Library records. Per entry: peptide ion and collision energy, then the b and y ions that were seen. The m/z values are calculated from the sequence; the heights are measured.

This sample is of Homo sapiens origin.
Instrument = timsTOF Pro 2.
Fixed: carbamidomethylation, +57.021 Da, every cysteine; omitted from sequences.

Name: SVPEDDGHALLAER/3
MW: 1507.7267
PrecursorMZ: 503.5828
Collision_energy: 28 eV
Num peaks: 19
284.1605 18 b3
301.1870 6 y5(2+)
304.1616 33 y2
375.1987 26 y3
405.2350 19 y7(2+)
413.2031 27 b4
433.7458 59 y8(2+)
488.2827 46 y4
491.2592 41 y9(2+)
548.7727 39 y10(2+)
601.3668 61 y5
613.2940 63 y11(2+)
661.8204 100 y12(2+)
672.4039 82 y6
809.4628 13 y7
866.4843 22 y8
981.5112 14 y9
1096.5382 7 y10
1225.5808 13 y11

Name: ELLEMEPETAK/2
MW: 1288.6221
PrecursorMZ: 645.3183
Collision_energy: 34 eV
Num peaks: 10
243.1339 26 b2
319.1976 25 y3
356.2180 22 b3
448.2402 12 y4
485.2606 21 b4
545.2930 100 y5
674.3356 23 y6
805.3760 52 y7
934.4186 42 y8
1047.5027 14 y9

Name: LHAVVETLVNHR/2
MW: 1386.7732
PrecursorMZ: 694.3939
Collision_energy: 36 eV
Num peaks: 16
251.1503 34 b2
312.1779 15 y2
322.1874 100 b3
421.2558 34 b4
426.2208 9 y3
520.3242 30 b5
525.2892 7 y4
638.3733 16 y5
649.3668 18 b6
739.4210 19 y6
750.4145 14 b7
863.4985 4 b8
868.4636 24 y7
967.5320 11 y8
1066.6003 15 y9
1137.6375 14 y10

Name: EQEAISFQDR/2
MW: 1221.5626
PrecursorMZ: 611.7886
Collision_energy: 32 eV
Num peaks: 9
258.1085 72 b2
387.1510 45 b3
418.2045 43 y3
458.1881 82 b4
565.2729 81 y4
652.3049 39 y5
765.3890 100 y6
836.4261 63 y7
965.4687 66 y8